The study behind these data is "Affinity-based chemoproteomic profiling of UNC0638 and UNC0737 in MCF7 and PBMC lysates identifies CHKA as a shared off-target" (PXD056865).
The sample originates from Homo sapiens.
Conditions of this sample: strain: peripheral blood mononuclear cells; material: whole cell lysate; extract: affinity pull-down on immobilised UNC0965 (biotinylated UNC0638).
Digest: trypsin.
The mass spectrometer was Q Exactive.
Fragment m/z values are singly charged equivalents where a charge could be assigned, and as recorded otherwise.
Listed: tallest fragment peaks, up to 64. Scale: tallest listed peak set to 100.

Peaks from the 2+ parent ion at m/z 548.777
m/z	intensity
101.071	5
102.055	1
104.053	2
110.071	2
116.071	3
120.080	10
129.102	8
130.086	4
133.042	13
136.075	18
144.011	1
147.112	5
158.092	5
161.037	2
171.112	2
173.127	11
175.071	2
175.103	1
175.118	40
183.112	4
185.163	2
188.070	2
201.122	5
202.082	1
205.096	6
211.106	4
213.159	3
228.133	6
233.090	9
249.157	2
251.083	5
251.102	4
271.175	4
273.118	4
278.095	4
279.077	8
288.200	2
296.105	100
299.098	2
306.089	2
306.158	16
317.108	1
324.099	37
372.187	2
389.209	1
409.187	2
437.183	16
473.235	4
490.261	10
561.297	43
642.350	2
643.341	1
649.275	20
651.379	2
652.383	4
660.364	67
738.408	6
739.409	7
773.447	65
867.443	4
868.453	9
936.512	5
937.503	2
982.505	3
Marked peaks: y1 +R at 175.118, y3 +VD at 389.209, y4 +T at 490.261, y5 +A at 561.297, y6 +V at 660.364, y7 +I at 773.447, y8 +Y at 936.512, b2 +C[+57.0215]Y at 324.099, b3 +I at 437.183, y1-NH3 at 158.092, y2-NH3 at 273.118, y3-NH3 at 372.187, y4-NH3 at 473.235, y6-H2O at 642.350, y6-NH3 at 643.341, b2-H2O at 306.089, a1 at 133.042, a2 at 296.105, a3 at 409.187, internal VA at 171.112, internal TV-CO at 173.127, internal TV-H2O at 183.112, internal IV-CO at 185.163, internal TV at 201.122, internal IV at 213.159, imm(Y) at 136.075
Leading candidate: C[+57.0215]YIVATVDR [high, 99%]
Mods: carbamidomethylation on C1
Chemical formula: C47H77N13O15S
Protein: rRNA-processing protein FCF1 homolog (FCF1, Q9Y324)
Residues: 154-162
Protein's organism: Homo sapiens
Neutral mass: 1095.539 Da
Order not fixed by the main ion series: V7-D8